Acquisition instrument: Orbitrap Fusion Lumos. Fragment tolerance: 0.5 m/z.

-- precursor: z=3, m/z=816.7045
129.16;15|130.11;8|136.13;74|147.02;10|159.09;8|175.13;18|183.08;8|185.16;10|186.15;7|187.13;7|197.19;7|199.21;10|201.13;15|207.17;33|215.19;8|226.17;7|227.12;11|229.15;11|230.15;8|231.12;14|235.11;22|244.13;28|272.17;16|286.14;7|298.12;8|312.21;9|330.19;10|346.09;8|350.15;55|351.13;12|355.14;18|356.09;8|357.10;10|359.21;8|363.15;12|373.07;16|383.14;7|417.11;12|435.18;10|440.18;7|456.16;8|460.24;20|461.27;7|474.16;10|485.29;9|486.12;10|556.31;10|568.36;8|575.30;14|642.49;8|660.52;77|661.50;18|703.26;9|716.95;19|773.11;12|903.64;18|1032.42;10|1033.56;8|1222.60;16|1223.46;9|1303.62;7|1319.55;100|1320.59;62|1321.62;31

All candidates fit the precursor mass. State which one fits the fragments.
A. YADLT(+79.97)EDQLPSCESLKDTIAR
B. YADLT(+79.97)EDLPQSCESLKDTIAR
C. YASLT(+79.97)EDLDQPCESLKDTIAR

Final answer: A, YADLT(+79.97)EDQLPSCESLKDTIAR. The matched b and y ions number 16 for A, 13 for B and 11 for C.

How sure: confident, 99%
Matched peaks:
| m/z | ion |
|---|---|
| 136.13 | imm. Y |
| 175.13 | y1 |
| 207.17 | a2 |
| 229.15 | y2-NH3 |
| 235.11 | b2 |
| 350.15 | b3 |
| 351.13 | b3 iso1 |
| 359.21 | y3 |
| 460.24 | y4 |
| 461.27 | y4 iso1 |
| 568.36 | y10^2 |
| 575.30 | y5 |
| 660.52 | y12^2 |
| 703.26 | y6 |
| 716.95 | y13^2 |
| 903.64 | y8 |
| 1032.42 | y9 |
| 1033.56 | y9 iso1 |
| 1222.60 | y11 |
| 1223.46 | y11 iso1 |
| 1319.55 | y12 |
| 1320.59 | y12 iso1 |